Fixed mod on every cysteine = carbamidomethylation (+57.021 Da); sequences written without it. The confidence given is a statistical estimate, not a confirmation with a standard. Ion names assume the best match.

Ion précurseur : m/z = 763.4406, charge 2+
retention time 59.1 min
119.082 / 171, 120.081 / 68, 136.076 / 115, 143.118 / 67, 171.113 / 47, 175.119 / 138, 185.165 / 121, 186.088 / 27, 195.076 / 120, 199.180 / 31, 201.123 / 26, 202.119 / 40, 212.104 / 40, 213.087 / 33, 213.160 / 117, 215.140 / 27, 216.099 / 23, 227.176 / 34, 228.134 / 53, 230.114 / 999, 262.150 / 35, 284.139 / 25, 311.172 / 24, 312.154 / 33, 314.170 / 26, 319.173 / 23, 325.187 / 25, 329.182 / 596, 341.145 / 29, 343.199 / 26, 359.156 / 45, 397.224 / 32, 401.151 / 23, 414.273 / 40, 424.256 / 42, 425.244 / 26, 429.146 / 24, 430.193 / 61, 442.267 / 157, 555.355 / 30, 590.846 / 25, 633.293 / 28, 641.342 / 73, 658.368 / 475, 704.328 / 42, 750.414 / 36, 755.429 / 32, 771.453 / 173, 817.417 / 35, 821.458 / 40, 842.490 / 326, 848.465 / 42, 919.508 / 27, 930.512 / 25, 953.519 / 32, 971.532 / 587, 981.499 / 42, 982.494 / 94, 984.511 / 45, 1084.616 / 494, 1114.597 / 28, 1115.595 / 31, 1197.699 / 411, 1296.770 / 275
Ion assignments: 175.12 y1+ | 262.15 y2+ | 658.37 y5+ | 771.45 y6+ | 842.49 y7+ | 971.53 y8+ | 1084.62 y9+ | 1197.70 y10+ | 1296.77 y11+ | 230.11 b2+ | 329.18 b3+ | 442.27 b4+ | 555.36 b5+ | 755.43 b7+ | 641.34 y5-NH3+ | 953.52 y8-H2O+ | 590.85 y10-NH3++ | 212.10 b2-H2O+ | 213.09 b2-NH3+ | 311.17 b3-H2O+ | 312.15 b3-NH3+ | 424.26 b4-H2O+ | 425.24 b4-NH3+ | 202.12 a2+ | 414.27 a4+ | 185.17 internal VL-CO | 199.18 internal LI-CO | 201.12 internal LS | 213.16 internal VL | 227.18 internal LI | 228.13 internal QV | 284.14 internal PW | 314.17 internal IEA | 397.22 internal LPW
Matches:
#1 TQVLIEALPWLSR (confidence 99%)
Formula: C71H116N18O19 | Monoisotopic mass: 1524.8664 Da | Cleavages seen: 9 of 12 | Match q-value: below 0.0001 | Residues whose order the peaks leave open: T1-Q2, P9-L11

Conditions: This one is from Frankia alni ACN14a. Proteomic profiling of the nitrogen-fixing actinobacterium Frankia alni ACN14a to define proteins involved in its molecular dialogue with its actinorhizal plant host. Peptides were produced with trypsin as the protease. The instrument was Q Exactive.